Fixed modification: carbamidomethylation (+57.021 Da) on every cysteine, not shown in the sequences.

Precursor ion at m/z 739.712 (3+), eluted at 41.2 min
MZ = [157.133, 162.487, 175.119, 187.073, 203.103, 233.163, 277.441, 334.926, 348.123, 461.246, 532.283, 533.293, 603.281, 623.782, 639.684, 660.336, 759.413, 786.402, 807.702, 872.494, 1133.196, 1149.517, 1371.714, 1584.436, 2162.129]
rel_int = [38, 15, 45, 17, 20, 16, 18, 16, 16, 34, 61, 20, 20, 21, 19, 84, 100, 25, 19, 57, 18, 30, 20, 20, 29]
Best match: AIM(ox)EAADKTDSPVIVQASAGAR, 0.90
PTMs: oxidation on M3; Calculated mass: 2216.1107 Da; Intensity explained: 70%; Bond coverage: 10 of 21; Precursor neutral mass: 2216.114 Da; Residues the ladder does not order: A1-A6, D7-K8, T9-S11, S18-A21
Assigned peaks:
mz,ion
157.133,a2
175.119,y1
187.073,AD internal
348.123,M(ox)EA internal
461.246,y5
532.283,y6
603.281,b6
623.782,b12^2
660.336,y7
759.413,y8
872.494,y9
1149.517,b11
1371.714,y14

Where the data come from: Digestion enzyme: trypsin. Instrument = Q Exactive; fragmentation = HCD.